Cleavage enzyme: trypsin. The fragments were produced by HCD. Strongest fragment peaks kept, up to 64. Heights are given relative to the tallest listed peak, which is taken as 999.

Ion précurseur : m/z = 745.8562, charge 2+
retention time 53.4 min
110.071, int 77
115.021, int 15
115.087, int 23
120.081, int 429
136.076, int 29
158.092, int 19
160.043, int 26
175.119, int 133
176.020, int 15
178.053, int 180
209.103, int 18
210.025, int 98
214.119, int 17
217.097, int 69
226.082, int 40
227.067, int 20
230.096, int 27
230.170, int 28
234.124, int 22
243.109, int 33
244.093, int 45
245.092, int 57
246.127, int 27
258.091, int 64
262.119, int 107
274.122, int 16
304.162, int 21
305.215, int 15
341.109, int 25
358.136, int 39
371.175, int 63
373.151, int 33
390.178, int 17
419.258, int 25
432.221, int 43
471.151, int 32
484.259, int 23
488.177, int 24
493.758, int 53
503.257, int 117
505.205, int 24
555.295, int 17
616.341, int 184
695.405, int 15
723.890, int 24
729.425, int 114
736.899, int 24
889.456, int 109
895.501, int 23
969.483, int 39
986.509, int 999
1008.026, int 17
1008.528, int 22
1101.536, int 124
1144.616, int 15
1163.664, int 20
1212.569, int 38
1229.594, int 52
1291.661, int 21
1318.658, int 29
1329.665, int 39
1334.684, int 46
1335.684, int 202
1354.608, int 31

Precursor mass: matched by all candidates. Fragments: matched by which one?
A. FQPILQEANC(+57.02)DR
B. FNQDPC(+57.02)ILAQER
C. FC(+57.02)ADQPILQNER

Answer: B (FNQDPC(+57.02)ILAQER). Matched b and y ion counts: 1 for A, 14 for B and 2 for C.

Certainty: almost certain, 99%
Labelled peaks: 986.509 y8; 120.081 imm(F); 616.341 y5; 175.119 y1; 1101.536 y9; 503.257 y4; 729.425 y6; 889.456 y7; 262.119 b2; 258.091 int(PC(+57.02)); 371.175 int(PC(+57.02)I); 245.092 b2-NH3; 493.758 y8++; 1229.594 y10; 244.093 int(QD); 432.221 y3; 969.483 y8-NH3; 358.136 int(NQD); 1212.569 y10-NH3; 373.151 b3-NH3; 243.109 int(NQ); 246.127 int(C(+57.02)I-CO); 230.096 int(PC(+57.02)-CO); 488.177 b4-NH3; 505.205 b4; 484.259 int(PC(+57.02)IL); 234.124 a2; 304.162 y2; 158.092 y1-NH3; 555.295 int(PC(+57.02)ILA); 390.178 b3; 274.122 int(C(+57.02)I)